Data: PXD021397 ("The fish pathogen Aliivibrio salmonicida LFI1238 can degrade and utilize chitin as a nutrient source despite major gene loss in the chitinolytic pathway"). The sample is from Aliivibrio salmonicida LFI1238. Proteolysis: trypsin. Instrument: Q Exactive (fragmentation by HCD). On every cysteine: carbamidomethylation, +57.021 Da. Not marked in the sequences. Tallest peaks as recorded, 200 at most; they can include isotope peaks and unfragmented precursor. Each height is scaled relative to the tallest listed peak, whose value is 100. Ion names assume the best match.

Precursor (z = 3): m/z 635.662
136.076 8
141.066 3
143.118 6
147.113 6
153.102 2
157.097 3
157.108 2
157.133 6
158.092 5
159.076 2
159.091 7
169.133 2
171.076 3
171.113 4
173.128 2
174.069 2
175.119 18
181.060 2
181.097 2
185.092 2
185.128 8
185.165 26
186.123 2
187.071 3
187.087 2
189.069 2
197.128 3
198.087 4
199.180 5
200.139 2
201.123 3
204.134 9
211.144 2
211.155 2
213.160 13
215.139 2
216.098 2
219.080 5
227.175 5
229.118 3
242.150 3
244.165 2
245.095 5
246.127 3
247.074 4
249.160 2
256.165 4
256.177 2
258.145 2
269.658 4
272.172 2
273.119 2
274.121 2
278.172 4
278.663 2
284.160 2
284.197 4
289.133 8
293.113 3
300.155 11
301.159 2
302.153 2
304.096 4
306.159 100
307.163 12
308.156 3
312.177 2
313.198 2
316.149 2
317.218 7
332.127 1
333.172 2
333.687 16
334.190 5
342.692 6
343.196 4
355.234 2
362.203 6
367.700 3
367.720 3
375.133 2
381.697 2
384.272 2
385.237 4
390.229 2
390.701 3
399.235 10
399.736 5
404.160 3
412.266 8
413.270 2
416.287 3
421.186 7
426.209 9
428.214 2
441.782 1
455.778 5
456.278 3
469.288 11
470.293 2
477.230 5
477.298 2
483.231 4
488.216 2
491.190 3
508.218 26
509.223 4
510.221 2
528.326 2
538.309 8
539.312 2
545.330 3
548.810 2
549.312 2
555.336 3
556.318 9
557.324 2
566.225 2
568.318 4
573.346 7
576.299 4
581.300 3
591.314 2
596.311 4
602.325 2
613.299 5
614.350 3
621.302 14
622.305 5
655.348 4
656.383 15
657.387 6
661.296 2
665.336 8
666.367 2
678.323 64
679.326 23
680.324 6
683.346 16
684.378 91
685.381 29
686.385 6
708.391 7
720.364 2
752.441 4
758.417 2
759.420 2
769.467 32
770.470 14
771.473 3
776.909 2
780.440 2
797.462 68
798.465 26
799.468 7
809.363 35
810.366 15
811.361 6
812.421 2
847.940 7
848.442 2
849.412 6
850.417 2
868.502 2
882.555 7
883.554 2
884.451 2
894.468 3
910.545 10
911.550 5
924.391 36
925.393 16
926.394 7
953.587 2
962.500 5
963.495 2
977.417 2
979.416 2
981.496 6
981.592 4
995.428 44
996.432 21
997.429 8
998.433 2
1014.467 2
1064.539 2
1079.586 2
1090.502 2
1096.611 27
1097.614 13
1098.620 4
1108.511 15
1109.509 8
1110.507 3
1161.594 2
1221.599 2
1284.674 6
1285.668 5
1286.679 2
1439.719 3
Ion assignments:
| m/z | ion |
|---|---|
| 143.118 | int GI-CO |
| 157.097 | int VG |
| 157.108 | y1-H2O |
| 157.133 | int LA-CO |
| 158.092 | y1-NH3 |
| 159.076 | int AD-CO |
| 171.113 | int GI |
| 173.128 | int IS-CO |
| 175.119 | y1 |
| 185.128 | int LA |
| 187.071 | int AD |
| 189.069 | int MG |
| 198.087 | int SQ-H2O |
| 199.180 | int IL-CO |
| 201.123 | int IS |
| 216.098 | int SQ |
| 219.080 | int DM-CO |
| 227.175 | int IL |
| 242.150 | int QI |
| 247.074 | int DM |
| 256.165 | int VGV |
| 256.177 | b2 |
| 258.145 | int GIS |
| 269.658 | b6-H2O++ |
| 273.119 | int GSQ |
| 278.663 | b6++ |
| 289.133 | y2-NH3 |
| 300.155 | int LAD |
| 301.159 | int LAD isotope |
| 302.153 | y5-H2O++ |
| 304.096 | int DMG |
| 306.159 | y2 |
| 307.163 | y2 isotope |
| 313.198 | b3 |
| 316.149 | int ISD |
| 333.687 | b7-H2O++ |
| 334.190 | b7-H2O++ isotope |
| 342.692 | b7++ |
| 343.196 | b7++ isotope |
| 375.133 | int ADMG |
| 384.272 | a4 |
| 390.229 | b8-H2O++ |
| 399.235 | b8++ |
| 399.736 | b8++ isotope |
| 404.160 | y3-NH3 |
| 412.266 | b4 |
| 413.270 | b4 isotope |
| 421.186 | y3 |
| 455.778 | b9++ |
| 456.278 | b9++ isotope |
| 469.288 | b5 |
| 470.293 | b5 isotope |
| 491.190 | y4-NH3 |
| 508.218 | y4 |
| 509.223 | y4 isotope |
| 528.326 | a6 |
| 538.309 | b6-H2O |
| 539.312 | b6-H2O isotope |
| 548.810 | b11++ |
| 549.312 | b11++ isotope |
| 556.318 | b6 |
| 557.324 | b6 isotope |
| 621.302 | y5 |
| 622.305 | y5 isotope |
| 656.383 | a7 |
| 657.387 | a7 isotope |
| 661.296 | y6-NH3 |
| 666.367 | b7-H2O |
| 678.323 | y6 |
| 679.326 | y6 isotope |
| 680.324 | y6 2nd isotope |
| 684.378 | b7 |
| 685.381 | b7 isotope |
| 686.385 | b7 2nd isotope |
| 769.467 | a8 |
| 770.470 | a8 isotope |
| 771.473 | a8 2nd isotope |
| 780.440 | b8-NH3 |
| 797.462 | b8 |
| 798.465 | b8 isotope |
| 799.468 | b8 2nd isotope |
| 809.363 | y7 |
| 810.366 | y7 isotope |
| 882.555 | a9 |
| 883.554 | a9 isotope |
| 910.545 | b9 |
| 911.550 | b9 isotope |
| 924.391 | y8 |
| 925.393 | y8 isotope |
| 926.394 | y8 2nd isotope |
| 953.587 | a10 |
| 977.417 | y9-H2O |
| 981.592 | b10 |
| 995.428 | y9 |
| 996.432 | y9 isotope |
| 997.429 | y9 2nd isotope |
| 998.433 | y9 3rd isotope |
| 1079.586 | b11-NH3 |
| 1090.502 | y10-H2O |
| 1096.611 | b11 |
| 1097.614 | b11 isotope |
| 1098.620 | b11 2nd isotope |
| 1108.511 | y10 |
| 1109.509 | y10 isotope |
| 1110.507 | y10 2nd isotope |
| 1221.599 | y11 |
| 1284.674 | b13 |
| 1285.668 | b13 isotope |
| 1286.679 | b13 2nd isotope |
Interpretation: RVGVGSQILADMGISDMR, probability 99%
PTMs: none
Molecular formula: C78H137N25O26S2
Calculated mass: 1903.9608 Da
Bonds covered: 16 of 17
Protein match: 3,4-dihydroxy-2-butanone 4-phosphate synthase (ribBA, B6EI98)
Position in protein: 327-344
Organism: Aliivibrio salmonicida
Order not fixed by the main ion series: R1-V2
Likely also present: IVAAISDKFICIVDNTK (3+), giving y1 147.113, b2 213.160, b3 284.197, b4 355.234, y3 362.203, y4 477.230, y5 576.299, y7 849.412, y8 962.500, y12 1439.719